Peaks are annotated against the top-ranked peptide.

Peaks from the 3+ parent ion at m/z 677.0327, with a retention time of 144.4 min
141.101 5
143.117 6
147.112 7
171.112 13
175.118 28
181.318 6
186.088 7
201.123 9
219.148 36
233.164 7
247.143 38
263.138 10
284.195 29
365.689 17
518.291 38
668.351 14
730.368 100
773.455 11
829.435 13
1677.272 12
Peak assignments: 730.368 y6; 518.291 y4; 284.195 b3; 175.118 y1; 365.689 y6^2; 171.112 b2; 829.435 y7; 201.123 TV internal; 143.117 a2
Match: VALLTVEGTGTSAVPDLTER
Conf.: 0.90
Other possibilities: nothing close
PTMs: none; Chemical formula: C87H149N23O32; Calculated mass: 2028.0739 Da; Precursor mass error: +1.2 ppm; Explained intensity: 62%; Observed mass: 2028.076 Da; Residues the ladder does not order: V1-A2, L4-A13, P15-D16, L17-E19

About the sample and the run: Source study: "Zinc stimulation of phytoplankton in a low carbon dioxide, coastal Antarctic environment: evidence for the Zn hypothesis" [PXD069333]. Conditions of this sample: organism: marine phytoplankton community (marine metagenome); material: seawater particulate biomass on GFF filter; setting: coastal Antarctic surface ocean, shipboard incubation; treatment: iron + zinc. The proteins underwent trypsin digestion. Tandem mass spectra were obtained on Orbitrap Fusion.